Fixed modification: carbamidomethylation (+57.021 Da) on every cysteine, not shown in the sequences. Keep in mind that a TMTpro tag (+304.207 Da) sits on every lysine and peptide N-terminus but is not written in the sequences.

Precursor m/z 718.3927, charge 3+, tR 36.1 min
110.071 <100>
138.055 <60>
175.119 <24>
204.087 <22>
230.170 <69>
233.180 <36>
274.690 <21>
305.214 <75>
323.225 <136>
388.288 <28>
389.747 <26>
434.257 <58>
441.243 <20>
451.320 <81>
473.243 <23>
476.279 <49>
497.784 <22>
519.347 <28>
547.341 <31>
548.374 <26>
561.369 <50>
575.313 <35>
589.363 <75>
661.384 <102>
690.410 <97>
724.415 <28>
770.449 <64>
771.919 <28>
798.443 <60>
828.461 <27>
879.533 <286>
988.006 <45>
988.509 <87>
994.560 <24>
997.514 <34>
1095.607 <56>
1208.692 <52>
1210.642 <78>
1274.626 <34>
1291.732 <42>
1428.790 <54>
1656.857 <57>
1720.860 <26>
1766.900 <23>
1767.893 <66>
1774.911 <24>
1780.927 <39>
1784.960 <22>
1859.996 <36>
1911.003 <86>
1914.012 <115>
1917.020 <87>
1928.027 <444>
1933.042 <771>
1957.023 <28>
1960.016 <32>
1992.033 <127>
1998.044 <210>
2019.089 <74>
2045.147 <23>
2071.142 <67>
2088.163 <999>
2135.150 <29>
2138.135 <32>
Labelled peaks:
451.320 → y(1) +K
389.747 → y(4)++ +GNR
879.533 → y(5) +T
994.560 → y(6) +D
497.784 → y(6)++
1095.607 → y(7) +T
1208.692 → y(8) +L
434.257 → b(1) +E
547.341 → b(2) +L
661.384 → b(3) +N
798.443 → b(4) +H
473.243 → b(5)++ +M(+15.99)
1274.626 → b(8) +LTD
1291.732 → y(9)-CH4SO
1428.790 → y(10)-CH4SO
1210.642 → b(8)-CH4SO
519.347 → a(2)
770.449 → a(4)
110.071 → immonium H
305.214 → whole tag
Interpretation: ELNHM(+15.99)LTDTGNRK
Posterior probability: 99%
Modified residues: oxidation on M5
Formula: C78[13C]14H155N23[15N]4O29S
Monoisotopic mass: 2152.1556 Da
Bond coverage: 10 of 12
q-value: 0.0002
Species: Rattus norvegicus
Neutral mass: 2152.156 Da
Stretches of unproven order: G10-R12

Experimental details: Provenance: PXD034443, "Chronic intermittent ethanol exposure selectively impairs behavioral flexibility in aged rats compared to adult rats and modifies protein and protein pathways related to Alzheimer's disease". Sample: Rattus norvegicus. Sample details: material: hippocampus; time: young adult (8 weeks old at start); tmt mix: ethanol gavage and water gavage rats; fraction: 1. Protease: trypsin. MS/MS acquired on Q Exactive HF.